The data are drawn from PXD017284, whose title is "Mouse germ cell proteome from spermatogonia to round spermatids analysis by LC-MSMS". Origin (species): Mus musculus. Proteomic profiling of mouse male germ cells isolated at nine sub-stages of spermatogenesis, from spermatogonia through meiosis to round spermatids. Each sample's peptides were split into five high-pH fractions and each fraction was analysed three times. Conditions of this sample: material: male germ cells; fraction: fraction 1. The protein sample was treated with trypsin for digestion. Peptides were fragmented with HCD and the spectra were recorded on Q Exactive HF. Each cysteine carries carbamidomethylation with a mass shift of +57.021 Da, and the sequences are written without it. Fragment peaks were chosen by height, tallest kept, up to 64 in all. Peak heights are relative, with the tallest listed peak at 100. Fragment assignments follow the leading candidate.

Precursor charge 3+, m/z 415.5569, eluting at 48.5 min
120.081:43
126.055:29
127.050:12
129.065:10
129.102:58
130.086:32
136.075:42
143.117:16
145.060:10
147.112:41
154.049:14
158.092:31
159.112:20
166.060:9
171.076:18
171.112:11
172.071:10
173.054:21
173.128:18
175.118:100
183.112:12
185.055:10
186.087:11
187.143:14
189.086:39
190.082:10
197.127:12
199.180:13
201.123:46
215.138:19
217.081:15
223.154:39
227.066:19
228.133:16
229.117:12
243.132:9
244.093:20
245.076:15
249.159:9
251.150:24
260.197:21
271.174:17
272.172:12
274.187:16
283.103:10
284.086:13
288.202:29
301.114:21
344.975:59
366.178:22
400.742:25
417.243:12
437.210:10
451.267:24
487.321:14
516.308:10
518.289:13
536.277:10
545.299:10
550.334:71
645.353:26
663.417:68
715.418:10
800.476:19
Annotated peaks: 136.075 immonium Y, 158.092 y1-NH3, 175.118 y1, 189.086 a2, 217.081 b2, 271.174 y2-NH3, 288.202 y2, 366.178 DIH internal, 400.742 y6++, 451.267 y3, 550.334 y4, 663.417 y5, 800.476 y6
Rank 1: SEDIHIVYIR [99%]
PTMs: none
Monoisotopic mass: 1243.6561 Da
Share of listed intensity explained: 34%
Bond coverage: 7 of 9
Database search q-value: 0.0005
Protein match: Protein N-lysine methyltransferase METTL21D (Vcpkmt, Q8C436)
Position in protein: 211-220
Taxon: Mus musculus
Observed mass: 1243.649 Da